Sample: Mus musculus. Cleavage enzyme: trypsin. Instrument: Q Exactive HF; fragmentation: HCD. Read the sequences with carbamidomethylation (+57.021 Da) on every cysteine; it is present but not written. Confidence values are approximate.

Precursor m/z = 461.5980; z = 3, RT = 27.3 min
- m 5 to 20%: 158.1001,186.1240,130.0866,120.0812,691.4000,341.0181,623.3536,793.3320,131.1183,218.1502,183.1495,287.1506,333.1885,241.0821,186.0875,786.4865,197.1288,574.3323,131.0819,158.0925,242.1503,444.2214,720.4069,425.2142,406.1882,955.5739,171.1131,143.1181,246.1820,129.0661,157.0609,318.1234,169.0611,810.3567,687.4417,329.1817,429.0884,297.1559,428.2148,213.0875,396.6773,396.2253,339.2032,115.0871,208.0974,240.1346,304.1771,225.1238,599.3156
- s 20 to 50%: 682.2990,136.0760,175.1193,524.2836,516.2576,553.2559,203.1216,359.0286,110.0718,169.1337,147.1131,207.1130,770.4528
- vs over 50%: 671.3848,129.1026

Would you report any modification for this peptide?
No reportable modification.

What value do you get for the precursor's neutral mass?
The value is 1381.772 Da, the product of (m/z − 1.00728) and 3.

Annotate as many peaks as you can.
143.12 a2
158.09 y1-NH3
171.11 b2
175.12 y1
329.18 int(LQS)
333.19 y3
339.20 int(PLQ)
396.23 b8-H2O++
428.21 b4
444.22 y4-NH3
574.33 y5
671.38 y6
770.45 y7
955.57 y9

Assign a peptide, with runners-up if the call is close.
- LGQEGKVPLQSAR	99%
Further peaks fit a co-eluting peptide: LQEFACR, charge 2, m/z 462.22; its peaks: b2 242.15, y3 406.19, y4 553.26, y5 682.30, y6 810.36